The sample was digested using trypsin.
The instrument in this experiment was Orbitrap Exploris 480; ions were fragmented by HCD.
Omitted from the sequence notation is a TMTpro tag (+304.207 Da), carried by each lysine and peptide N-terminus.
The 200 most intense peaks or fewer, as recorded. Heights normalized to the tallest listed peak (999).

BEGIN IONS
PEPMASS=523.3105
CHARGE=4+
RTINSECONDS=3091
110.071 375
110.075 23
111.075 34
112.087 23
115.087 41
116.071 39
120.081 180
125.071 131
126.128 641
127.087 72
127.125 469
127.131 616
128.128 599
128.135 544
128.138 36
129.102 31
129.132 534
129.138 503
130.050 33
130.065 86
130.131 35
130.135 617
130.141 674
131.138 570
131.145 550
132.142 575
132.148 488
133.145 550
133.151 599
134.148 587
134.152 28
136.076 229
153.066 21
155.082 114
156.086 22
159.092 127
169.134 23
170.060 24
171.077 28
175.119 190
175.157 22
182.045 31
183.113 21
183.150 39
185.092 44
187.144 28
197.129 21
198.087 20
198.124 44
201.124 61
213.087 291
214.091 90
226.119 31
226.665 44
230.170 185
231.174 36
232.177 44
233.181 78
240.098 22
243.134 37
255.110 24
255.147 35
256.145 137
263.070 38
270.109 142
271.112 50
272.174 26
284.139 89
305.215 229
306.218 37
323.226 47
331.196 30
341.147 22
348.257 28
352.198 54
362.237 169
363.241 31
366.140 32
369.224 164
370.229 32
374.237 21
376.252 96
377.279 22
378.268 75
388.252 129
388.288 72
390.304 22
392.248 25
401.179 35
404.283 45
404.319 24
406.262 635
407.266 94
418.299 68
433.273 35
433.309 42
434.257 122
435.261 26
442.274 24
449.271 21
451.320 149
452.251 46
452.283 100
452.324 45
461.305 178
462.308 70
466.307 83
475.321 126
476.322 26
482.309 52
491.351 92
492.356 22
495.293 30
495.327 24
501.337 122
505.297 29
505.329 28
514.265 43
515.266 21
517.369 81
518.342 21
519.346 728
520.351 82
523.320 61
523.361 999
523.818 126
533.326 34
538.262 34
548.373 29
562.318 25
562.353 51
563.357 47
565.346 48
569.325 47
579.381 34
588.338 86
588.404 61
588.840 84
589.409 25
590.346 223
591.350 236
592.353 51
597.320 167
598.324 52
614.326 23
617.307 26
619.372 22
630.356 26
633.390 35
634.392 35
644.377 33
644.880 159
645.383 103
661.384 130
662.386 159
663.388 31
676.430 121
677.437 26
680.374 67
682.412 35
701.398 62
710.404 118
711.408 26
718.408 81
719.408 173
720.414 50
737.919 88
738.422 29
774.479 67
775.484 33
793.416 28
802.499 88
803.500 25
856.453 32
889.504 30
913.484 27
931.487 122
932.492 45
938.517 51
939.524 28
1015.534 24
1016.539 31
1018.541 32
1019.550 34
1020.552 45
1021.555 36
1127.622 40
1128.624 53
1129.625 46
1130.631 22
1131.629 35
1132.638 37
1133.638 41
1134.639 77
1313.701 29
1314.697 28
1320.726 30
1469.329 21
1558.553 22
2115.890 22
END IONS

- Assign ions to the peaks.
  m/z 451.320: y1 +K
m/z 579.381: y2 +Q
m/z 676.430: y3 +P
m/z 388.252: y4^2 +V
m/z 466.307: y5^2 +R
m/z 588.338: y7^2 +ED
m/z 644.880: y8^2 +L
m/z 737.919: y9^2 +W
m/z 406.262: b1 +T
m/z 519.346: b2 +I
m/z 433.309: y1-H2O
m/z 562.353: y2-NH3
m/z 501.337: b2-H2O
m/z 378.268: a1
m/z 491.351: a2
m/z 588.404: a3
m/z 401.179: internal-EDR
m/z 514.265: internal-LEDR
m/z 112.087: imm. R-NH3
m/z 159.092: imm. W
m/z 305.215: cleaved tag
m/z 126.128: tag reporter
m/z 127.125: tag reporter
m/z 127.131: tag reporter
m/z 128.128: tag reporter
m/z 128.135: tag reporter
m/z 128.138: tag reporter
m/z 129.132: tag reporter
m/z 129.138: tag reporter
m/z 130.131: tag reporter
m/z 130.135: tag reporter
m/z 130.141: tag reporter
m/z 131.138: tag reporter
m/z 131.145: tag reporter
m/z 132.142: tag reporter
m/z 132.148: tag reporter
m/z 133.145: tag reporter
m/z 133.151: tag reporter
m/z 134.148: tag reporter
m/z 134.152: tag reporter
m/z 306.218: cleaved tag iso1
m/z 407.266: b1 iso1
m/z 452.324: y1 iso1
m/z 492.356: a2 iso1
m/z 515.266: internal-LEDR iso1
m/z 520.351: b2 iso1
m/z 588.840: y7^2 iso1
m/z 589.409: a3 iso1
m/z 645.383: y8^2 iso1
m/z 677.437: y3 iso1
m/z 738.422: y9^2 iso1

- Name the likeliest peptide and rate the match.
  TIPWLEDRVPQK
ID confidence: very high, 99%

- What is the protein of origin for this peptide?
  Alpha-actinin-4 (ACTN4, O43707), residues 312 to 323.